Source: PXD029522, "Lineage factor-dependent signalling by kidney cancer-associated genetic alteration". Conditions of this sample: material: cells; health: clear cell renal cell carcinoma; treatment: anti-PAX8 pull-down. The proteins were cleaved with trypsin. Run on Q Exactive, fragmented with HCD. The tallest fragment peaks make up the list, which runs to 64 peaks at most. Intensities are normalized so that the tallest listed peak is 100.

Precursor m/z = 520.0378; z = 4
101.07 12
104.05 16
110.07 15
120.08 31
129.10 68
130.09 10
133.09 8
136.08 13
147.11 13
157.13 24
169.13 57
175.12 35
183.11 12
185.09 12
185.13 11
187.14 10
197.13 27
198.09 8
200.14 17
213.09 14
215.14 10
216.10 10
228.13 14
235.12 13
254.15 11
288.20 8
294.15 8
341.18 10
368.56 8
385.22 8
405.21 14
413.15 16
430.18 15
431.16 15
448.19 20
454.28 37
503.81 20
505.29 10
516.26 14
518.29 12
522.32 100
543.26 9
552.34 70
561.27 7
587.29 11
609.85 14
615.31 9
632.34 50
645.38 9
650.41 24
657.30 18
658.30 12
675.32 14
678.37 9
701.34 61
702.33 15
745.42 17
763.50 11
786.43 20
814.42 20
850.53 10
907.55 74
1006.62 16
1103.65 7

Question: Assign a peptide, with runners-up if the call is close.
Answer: QSMTLNLADPVGSLKPHLR
Chance of being right: 0.99

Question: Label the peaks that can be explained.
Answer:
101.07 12 a1
104.05 16 imm. M
110.07 15 imm. H
120.08 31 ?
129.10 68 ?
130.09 10 ?
133.09 8 ?
136.08 13 ?
147.11 13 ?
157.13 24 int(LA-CO)
169.13 57 int(PV-CO)
175.12 35 y1
183.11 12 ?
185.09 12 int(DP-CO)
185.13 11 int(LA)
187.14 10 int(TL-CO)
197.13 27 int(PV)
198.09 8 b2-H2O
200.14 17 int(LN-CO)
213.09 14 int(DP)
215.14 10 int(TL)
216.10 10 b2
228.13 14 int(LN)
235.12 13 int(PH)
254.15 11 int(PVG)
288.20 8 y2
294.15 8 ?
341.18 10 int(PVGS)
368.56 8 y10+++
385.22 8 ?
405.21 14 ?
413.15 16 ?
430.18 15 b4-H2O
431.16 15 b4-NH3
448.19 20 b4
454.28 37 y8++
503.81 20 y9++
505.29 10 y4-NH3
516.26 14 ?
518.29 12 ?
522.32 100 y4
543.26 9 b5-H2O
552.34 70 y10++
561.27 7 b5
587.29 11 ?
609.85 14 y11++
615.31 9 ?
632.34 50 ?
645.38 9 y12++
650.41 24 y5
657.30 18 b6-H2O
658.30 12 b6-NH3
675.32 14 b6
678.37 9 ?
701.34 61 ?
702.33 15 ?
745.42 17 ?
763.50 11 y6
786.43 20 ?
814.42 20 ?
850.53 10 y7
907.55 74 y8
1006.62 16 y9
1103.65 7 ?

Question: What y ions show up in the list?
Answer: y1, y2, y4, y5, y6, y7, y8, y9, y10, y11 and y12.